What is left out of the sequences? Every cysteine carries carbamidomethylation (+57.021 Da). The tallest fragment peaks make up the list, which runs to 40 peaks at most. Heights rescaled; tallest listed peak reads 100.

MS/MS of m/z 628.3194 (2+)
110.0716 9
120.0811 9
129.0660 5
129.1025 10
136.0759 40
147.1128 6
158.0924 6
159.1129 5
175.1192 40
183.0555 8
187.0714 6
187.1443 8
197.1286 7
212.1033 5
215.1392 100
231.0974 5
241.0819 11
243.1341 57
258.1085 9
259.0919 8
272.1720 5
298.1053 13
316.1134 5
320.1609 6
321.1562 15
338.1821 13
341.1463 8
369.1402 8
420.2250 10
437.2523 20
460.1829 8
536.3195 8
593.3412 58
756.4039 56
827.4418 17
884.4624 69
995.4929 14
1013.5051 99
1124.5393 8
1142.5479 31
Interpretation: IEEGAYGVVYR (very strong)
Modifications: none
Molecular formula: C57H86N14O18
Monoisotopic mass: 1254.6245 Da
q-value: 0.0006
Fragment annotation:
ion	m/z
y1	175.1192
y2	338.1821
y3	437.2523
y4	536.3195
y5	593.3412
y6	756.4039
y7	827.4418
y8	884.4624
y9	1013.5051
y10	1142.5479
b2	243.1341
y1-NH3	158.0924
y2-NH3	321.1562
y3-NH3	420.2250
y9-H2O	995.4929
y10-H2O	1124.5393
a2	215.1392
GA internal	129.0660
EG internal	187.0714
EE-CO internal	231.0974
EE-H2O internal	241.0819
EGA internal	258.1085
EE internal	259.0919
EEG-H2O internal	298.1053
EEG internal	316.1134
YGV internal	320.1609
imm(Y)	136.0759

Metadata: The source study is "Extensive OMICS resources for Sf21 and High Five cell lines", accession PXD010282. Species listed for the study: Spodoptera frugiperda and Trichoplusia ni. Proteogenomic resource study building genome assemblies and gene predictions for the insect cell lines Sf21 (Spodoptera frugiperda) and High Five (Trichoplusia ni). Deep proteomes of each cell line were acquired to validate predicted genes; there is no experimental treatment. Experimental condition: strain: Sf21; material: cells; extract: tryptic peptides, high pH reversed-phase prefractionated; method: MaxQuant Andromeda peak list, HCD FTMS. Proteins were digested with trypsin. The peak lists were processed by MaxQuant, which moves fragments of known charge to their 1+ m/z.